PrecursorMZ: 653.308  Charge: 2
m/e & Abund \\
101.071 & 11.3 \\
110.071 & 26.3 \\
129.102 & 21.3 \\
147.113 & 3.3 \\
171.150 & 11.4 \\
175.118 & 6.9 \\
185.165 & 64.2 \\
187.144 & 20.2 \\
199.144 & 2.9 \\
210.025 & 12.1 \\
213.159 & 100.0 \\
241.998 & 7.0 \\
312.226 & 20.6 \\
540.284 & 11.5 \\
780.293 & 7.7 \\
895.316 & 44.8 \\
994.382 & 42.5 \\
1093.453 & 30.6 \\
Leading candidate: VLVVDDNDTC[+57.0215]R (confidence 99%)
Elemental formula: C52H88N16O21S | Calculated mass: 1304.6031 Da | Matched intensity: 75% | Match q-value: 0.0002 | Source protein: histidine kinase (PP_4824, Q88DK1) | Location: 643-653 | Taxon: Pseudomonas putida | Observed mass: 1304.601 Da | Order not shown by the fragments: V1-L2, D6-C10
Ion assignments: 213.159 [b2+]; 185.165 [a2+]; 895.316 [y7+]; 994.382 [y8+]; 1093.453 [y9+]; 312.226 [b3+]; 171.150 [internal-VV-CO]; 780.293 [y6+]; 175.118 [y1+]; 199.144 [internal-VV]

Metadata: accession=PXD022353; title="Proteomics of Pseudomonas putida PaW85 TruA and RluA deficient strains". This one is from Pseudomonas putida KT2440. Conditions of this sample: strain: PaW85 (KT2440 isogenic); material: whole cells; genotype: wild type; medium: M9 glucose + casamino acids; time: mid-log phase. Proteolysis was carried out with trypsin. MS instrument: LTQ Orbitrap XL.